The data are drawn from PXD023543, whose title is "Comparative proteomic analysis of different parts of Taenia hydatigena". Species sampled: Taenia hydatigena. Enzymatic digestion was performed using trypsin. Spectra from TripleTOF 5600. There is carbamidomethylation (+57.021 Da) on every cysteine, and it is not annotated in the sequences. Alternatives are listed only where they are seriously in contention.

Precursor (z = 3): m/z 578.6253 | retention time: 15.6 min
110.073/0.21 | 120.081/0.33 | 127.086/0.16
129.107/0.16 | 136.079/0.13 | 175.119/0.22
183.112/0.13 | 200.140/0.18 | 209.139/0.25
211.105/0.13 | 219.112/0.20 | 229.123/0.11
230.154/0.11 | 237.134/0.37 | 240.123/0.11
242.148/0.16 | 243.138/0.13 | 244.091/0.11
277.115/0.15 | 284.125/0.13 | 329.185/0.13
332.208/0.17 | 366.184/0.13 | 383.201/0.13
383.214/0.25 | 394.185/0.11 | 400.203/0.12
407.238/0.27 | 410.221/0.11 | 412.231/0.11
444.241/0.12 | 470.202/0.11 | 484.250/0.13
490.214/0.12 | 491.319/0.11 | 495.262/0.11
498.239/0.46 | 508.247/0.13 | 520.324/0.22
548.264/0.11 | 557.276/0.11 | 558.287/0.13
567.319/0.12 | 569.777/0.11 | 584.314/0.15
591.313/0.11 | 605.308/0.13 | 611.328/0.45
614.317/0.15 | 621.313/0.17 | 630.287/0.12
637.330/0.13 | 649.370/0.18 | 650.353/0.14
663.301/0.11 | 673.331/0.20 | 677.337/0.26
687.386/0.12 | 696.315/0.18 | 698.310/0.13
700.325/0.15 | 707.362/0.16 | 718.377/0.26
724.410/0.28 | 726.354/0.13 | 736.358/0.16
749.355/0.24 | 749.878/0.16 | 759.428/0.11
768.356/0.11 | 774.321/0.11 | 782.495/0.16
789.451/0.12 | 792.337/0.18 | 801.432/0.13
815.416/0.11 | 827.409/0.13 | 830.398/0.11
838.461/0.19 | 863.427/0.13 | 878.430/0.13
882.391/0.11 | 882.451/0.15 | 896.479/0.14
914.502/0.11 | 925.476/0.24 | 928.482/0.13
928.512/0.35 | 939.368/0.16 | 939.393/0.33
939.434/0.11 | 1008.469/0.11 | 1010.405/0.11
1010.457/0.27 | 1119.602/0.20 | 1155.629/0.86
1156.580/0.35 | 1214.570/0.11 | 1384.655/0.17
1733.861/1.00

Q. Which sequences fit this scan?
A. HVIGIECSNIIDHAR (high, 90%)

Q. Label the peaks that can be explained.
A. imm. H at 110.073; y1 at 175.119; a2 at 209.139; b2 at 237.134; b3-H2O at 332.208; y3-NH3 at 366.184; y3 at 383.214; b4 at 407.238; y4 at 498.239; b5 at 520.324; y5 at 611.328; b6 at 649.370; y6 at 724.410; b13-NH3(2+) at 736.358; y7 at 838.461; b8-H2O at 878.430; y8 at 925.476; b9 at 1010.457; y10 at 1214.570; y12 at 1384.655; p at 1733.861

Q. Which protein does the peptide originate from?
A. Protein arginine N-methyltransferase 1 (TcWFU_003751, A0ABR4QKJ7, Taenia crassiceps), residues 85 to 99; the same sequence is also encoded elsewhere (other genes: 1).

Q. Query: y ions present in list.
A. y1, y3, y4, y5, y6, y7, y8, y10 and y12.